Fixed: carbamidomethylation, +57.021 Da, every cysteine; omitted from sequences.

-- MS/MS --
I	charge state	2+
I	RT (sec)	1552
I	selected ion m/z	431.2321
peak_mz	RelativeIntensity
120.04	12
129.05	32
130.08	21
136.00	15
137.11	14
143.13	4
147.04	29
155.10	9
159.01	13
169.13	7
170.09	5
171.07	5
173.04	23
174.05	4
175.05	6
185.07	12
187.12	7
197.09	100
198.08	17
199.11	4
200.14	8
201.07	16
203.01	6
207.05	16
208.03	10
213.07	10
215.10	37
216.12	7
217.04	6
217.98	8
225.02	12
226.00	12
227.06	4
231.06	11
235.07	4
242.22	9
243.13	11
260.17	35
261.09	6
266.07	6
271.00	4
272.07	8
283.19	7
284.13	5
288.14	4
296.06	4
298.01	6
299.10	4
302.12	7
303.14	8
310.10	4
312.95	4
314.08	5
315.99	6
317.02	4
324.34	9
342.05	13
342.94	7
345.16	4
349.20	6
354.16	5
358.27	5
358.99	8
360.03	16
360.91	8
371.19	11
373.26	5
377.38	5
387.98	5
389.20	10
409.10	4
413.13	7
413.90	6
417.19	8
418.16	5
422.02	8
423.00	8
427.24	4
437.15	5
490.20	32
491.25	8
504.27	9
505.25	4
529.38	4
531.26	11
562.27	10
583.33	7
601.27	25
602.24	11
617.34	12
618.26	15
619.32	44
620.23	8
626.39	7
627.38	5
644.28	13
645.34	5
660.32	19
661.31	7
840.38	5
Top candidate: EIETELK (99%)
Modified residues: none | Chemical formula: C37H64N8O15 | Calculated mass: 860.4491 Da | Error: +0.6 ppm | Matched intensity: 28% | From protein: SAGA complex/transcription factor TFIID complex subunit TAF5 (TAF5, P38129)
Fragment matches: 129.05: y1-H2O; 147.04: y1; 215.10: a2; 225.02: b2-H2O; 242.22: y2-H2O; 243.13: b2; 260.17: y2; 354.16: b3-H2O; 371.19: y3-H2O; 389.20: y3; 490.20: y4; 491.25: y4 M+1; 601.27: y5-H2O; 619.32: y5; 620.23: y5 M+1

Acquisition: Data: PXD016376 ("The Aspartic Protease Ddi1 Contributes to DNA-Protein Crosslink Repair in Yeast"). Source species: Saccharomyces cerevisiae. Recorded for this sample: material: chromatin fraction. The digesting enzyme was trypsin. Which instrument and fragmentation? Orbitrap Fusion and HCD. MS2 resolution: low (0.5 m/z tolerance).